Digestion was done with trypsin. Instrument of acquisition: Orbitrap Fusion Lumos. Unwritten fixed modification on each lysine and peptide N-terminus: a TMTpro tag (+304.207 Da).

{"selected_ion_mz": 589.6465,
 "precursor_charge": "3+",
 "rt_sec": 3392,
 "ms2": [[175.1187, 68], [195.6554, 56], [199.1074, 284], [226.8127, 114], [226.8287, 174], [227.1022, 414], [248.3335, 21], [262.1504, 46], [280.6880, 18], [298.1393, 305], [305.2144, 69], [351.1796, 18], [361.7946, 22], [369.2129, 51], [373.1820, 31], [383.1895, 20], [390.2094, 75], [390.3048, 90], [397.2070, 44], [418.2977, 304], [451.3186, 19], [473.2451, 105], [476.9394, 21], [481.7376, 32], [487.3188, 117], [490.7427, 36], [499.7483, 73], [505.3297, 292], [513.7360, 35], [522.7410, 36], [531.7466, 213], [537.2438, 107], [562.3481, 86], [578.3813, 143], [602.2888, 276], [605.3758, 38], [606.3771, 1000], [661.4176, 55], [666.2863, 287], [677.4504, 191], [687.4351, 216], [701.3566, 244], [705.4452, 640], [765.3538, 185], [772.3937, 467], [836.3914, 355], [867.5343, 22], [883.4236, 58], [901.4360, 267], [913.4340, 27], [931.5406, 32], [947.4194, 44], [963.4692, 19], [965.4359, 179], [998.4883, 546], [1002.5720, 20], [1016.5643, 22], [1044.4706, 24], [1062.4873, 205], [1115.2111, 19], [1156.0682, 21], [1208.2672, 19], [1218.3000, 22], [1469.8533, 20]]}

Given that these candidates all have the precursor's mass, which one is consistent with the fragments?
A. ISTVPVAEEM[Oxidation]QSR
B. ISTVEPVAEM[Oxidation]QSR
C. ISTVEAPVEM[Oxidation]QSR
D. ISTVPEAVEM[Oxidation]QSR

Pick D, ISTVPEAVEM[Oxidation]QSR. Looking at matched b and y ions, we get 12 for A, 13 for B, 13 for C and 16 for D.

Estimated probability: 99%
Ions assigned:
606.3771: b(3)
705.4452: b(4)
998.4883: y(9)-CH4SO
772.3937: y(7)-CH4SO
227.1022: internal PE
836.3914: y(7)
298.1393: internal PEA
418.2977: b(1)
505.3297: b(2)
666.2863: y(5)
199.1074: internal PE-CO
602.2888: y(5)-CH4SO
901.4360: y(8)-CH4SO
701.3566: y(6)-CH4SO
687.4351: b(4)-H2O
531.7466: y(9)++
1062.4873: y(9)
677.4504: a(4)
765.3538: y(6)
965.4359: y(8)
578.3813: a(3)
487.3188: b(2)-H2O
537.2438: y(4)
473.2451: y(4)-CH4SO
390.3048: a(1)
390.2094: y(3)
499.7483: y(9)-CH4SO++
305.2144: whole tag
175.1187: y(1)
262.1504: y(2)
397.2070: internal VPEA
947.4194: y(8)-H2O
522.7410: y(9)-H2O++
931.5406: b(6)
373.1820: y(3)-NH3
1044.4706: y(9)-H2O
1002.5720: b(7)